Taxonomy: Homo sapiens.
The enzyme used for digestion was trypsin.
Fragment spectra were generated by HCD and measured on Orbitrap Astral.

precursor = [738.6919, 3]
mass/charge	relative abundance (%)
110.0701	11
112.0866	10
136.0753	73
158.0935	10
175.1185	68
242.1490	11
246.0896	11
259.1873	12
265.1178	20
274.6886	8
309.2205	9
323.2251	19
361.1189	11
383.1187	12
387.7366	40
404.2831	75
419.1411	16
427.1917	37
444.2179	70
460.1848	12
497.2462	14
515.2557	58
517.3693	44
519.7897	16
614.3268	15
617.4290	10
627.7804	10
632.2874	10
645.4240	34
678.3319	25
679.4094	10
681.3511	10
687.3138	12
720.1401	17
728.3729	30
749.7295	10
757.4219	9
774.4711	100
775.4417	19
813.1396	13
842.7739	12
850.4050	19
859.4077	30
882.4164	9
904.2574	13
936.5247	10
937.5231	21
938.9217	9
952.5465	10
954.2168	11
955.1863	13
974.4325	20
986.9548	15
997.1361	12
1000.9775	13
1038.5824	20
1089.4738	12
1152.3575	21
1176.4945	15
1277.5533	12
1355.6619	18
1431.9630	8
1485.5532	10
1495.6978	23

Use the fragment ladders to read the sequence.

The precursor has m/z 738.6919 and charge 3+, which gives a neutral mass of 2213.054 Da.

With water plus a proton (19.018) as the starting point, the y ladder from the C-terminus reads:
y1 175.1185: +156.1007 = R
y? 444.2179: +269.0994 = a stretch that the mass alone does not identify
y? 515.2557: +71.0378 = A
y? 614.3268: +99.0711 = V
y? 728.3729: +114.0461 = N
y? 859.4077: +131.0348 = M
y? 974.4325: +115.0248 = D
y? 1089.4738: +115.0413 = D
y? 1176.4945: +87.0207 = S
y? 1277.5533: +101.0588 = T
Spacing between the final y ion and MH+: 936.51 = a stretch that the mass alone does not identify

With a proton (1.007) as the starting point, the b ladder from the N-terminus reads:
b1 404.2831: +403.2758 = V with the terminal +304.21
b2 517.3693: +113.0862 = L/I
b3 645.4240: +128.0547 = Q
b4 774.4711: +129.0471 = E
b5 937.5231: +163.0520 = Y
b6 1038.5824: +101.0593 = T
b? 1355.6619: +317.0795 = a stretch that the mass alone does not identify

From these steps alone: [+304.2071]-VLQEYTSDDMNVA{269.0994}R. L is written for L/I.

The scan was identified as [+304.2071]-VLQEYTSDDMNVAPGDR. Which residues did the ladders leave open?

The gap of 269.0994 is PGD, calculated 269.101.
Its calculated mass is 2213.060 Da, and the precursor gives 2213.054.

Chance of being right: 99%
Ion assignments: 175.1185 y1, 444.2179 y4, 515.2557 y5, 614.3268 y6, 728.3729 y7, 859.4077 y8, 974.4325 y9, 1089.4738 y10, 1176.4945 y11, 1277.5533 y12, 404.2831 b1, 517.3693 b2, 645.4240 b3, 774.4711 b4, 937.5231 b5, 1038.5824 b6, 1355.6619 b9, 158.0935 y1-NH3, 427.1917 y4-NH3, 497.2462 y5-H2O, 617.4290 a3, 242.1490 int(LQ), 246.0896 int(MN), 265.1178 int(YT), 361.1189 int(DMN), 419.1411 int(TSDD), 460.1848 int(DMNV), 112.0866 imm. R-NH3, 136.0753 imm. Y